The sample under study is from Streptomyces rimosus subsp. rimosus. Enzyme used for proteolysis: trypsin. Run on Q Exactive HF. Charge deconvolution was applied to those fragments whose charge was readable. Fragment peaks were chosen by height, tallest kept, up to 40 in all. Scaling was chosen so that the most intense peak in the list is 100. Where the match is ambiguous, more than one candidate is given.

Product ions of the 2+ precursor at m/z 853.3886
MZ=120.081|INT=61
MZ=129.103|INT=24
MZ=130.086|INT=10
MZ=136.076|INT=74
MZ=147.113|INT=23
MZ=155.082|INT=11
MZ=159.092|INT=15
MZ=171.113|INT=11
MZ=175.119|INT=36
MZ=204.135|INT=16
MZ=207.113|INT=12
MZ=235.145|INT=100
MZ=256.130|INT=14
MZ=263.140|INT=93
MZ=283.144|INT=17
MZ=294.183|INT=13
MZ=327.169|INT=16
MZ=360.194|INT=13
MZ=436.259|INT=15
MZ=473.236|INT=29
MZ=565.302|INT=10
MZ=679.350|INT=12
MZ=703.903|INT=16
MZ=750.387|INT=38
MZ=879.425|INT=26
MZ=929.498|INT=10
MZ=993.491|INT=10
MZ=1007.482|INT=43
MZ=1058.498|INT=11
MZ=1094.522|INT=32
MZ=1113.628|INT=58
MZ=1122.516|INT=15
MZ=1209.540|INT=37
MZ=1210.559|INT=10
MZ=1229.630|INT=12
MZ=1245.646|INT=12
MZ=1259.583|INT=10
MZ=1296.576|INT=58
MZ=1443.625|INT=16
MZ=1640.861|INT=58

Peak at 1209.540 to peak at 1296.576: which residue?
The observed gap, 87.036, agrees with the residue mass of serine (S), 87.032.

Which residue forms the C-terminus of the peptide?
K, lysine.

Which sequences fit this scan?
{"VYFSN(deam)SGAEANEAAFK": 0.99}

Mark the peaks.
120.081 [Imm-F], 129.103 [y1-H2O], 130.086 [y1-NH3], 136.076 [Imm-Y], 147.113 [y1], 235.145 [a2], 263.140 [b2], 294.183 [y2], 436.259 [y4], 565.302 [y5], 679.350 [y6], 750.387 [y7], 879.425 [y8], 1007.482 [y10], 1094.522 [y11], 1209.540 [y12], 1296.576 [y13]